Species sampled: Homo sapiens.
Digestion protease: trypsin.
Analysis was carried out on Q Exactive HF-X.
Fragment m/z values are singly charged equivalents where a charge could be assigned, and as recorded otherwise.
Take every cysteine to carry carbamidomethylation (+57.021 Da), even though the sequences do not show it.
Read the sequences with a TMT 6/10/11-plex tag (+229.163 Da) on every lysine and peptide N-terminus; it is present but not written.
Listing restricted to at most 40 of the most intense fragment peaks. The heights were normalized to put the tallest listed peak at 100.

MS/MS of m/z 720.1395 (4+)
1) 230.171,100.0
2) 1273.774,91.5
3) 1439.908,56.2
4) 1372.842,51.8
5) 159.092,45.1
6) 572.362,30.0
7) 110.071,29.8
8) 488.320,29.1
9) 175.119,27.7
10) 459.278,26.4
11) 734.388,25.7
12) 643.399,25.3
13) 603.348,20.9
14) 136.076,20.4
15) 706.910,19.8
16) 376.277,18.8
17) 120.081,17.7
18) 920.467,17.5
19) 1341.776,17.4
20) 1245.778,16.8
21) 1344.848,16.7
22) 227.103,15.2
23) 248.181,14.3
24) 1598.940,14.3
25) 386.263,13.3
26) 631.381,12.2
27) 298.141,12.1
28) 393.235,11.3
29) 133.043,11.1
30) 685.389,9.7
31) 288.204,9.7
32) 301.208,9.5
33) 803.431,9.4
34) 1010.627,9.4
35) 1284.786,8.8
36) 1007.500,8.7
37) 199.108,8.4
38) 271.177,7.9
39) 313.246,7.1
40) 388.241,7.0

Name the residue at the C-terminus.
Arginine, R.

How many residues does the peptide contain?
The peptide has 22 residues.

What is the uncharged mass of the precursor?
Result 2876.529 Da; calc: (m/z − 1.00728) × 4.

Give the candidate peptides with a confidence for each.
  ASALACLKVPEANSSWMDTVIR | firm, 99%

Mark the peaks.
133.043 = immonium C(cam), 159.092 = immonium W, 175.119 = y(1), 199.108 = internal PE-CO, 227.103 = internal PE, 230.171 = tag ion, 271.177 = y(2)-NH3, 288.204 = y(2), 298.141 = internal PEA, 301.208 = b(1), 388.241 = b(2), 459.278 = b(3), 488.320 = y(4), 572.362 = b(4), 603.348 = y(5), 631.381 = internal CLK, 643.399 = b(5), 734.388 = y(6), 803.431 = b(6), 920.467 = y(7), 1007.500 = y(8), 1245.778 = a(8), 1273.774 = b(8), 1344.848 = a(9), 1372.842 = b(9), 1598.940 = b(11)

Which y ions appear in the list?
y1, y2, y4, y5, y6, y7 and y8.

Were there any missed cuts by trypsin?
Missed cleavage count: 1; located after K8.

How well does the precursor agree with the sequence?
Calculated m/z: 720.1396; error: -0.2 ppm.